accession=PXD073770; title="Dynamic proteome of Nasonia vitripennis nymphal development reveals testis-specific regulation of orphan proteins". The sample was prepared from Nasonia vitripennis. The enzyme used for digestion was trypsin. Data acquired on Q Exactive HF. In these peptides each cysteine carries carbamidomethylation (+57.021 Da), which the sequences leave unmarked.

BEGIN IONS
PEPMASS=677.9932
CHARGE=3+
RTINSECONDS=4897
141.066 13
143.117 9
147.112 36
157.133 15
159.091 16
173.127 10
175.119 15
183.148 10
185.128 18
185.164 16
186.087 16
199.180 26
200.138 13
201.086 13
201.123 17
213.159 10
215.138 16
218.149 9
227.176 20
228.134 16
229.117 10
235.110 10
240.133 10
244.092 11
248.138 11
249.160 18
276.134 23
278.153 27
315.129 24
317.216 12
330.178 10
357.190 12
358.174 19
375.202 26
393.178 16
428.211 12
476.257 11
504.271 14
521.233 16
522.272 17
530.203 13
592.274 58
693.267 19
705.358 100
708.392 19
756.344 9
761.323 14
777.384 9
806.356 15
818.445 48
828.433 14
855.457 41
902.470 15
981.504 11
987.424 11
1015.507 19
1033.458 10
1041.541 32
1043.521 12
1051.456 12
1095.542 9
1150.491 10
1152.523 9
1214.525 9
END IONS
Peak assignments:
m/z 147.112: y1
m/z 157.133: internal-LA-CO
m/z 185.128: internal-LA
m/z 199.180: internal-IL-CO
m/z 227.176: internal-IL
m/z 244.092: internal-QD
m/z 248.138: a2
m/z 276.134: b2
m/z 278.153: y2
m/z 315.129: internal-AQD
m/z 357.190: b3-H2O
m/z 358.174: b3-NH3
m/z 375.202: b3
m/z 393.178: y3
m/z 428.211: internal-LAQD
m/z 521.233: y4
m/z 522.272: b4
m/z 530.203: internal-PGTCN
m/z 592.274: y5
m/z 693.267: internal-PGTCNY
m/z 705.358: y6
m/z 777.384: b7
m/z 818.445: y7
m/z 981.504: y8
m/z 1033.458: b9-H2O
m/z 1051.456: b9
m/z 1095.542: y9
m/z 1214.525: b10
Sequence: QFVFPGTCNYILAQDMK
ID confidence: 99%
Matched intensity: 55%; Cleavages seen: 13 of 16; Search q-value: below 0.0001; Protein match: Apolipophorins (100120378, A0A7M7G5E8); Position in protein: 2828-2844; Protein's organism: Nasonia vitripennis; Observed mass: 2030.958 Da; Residues whose order the peaks leave open: Q1-F2, P5-T7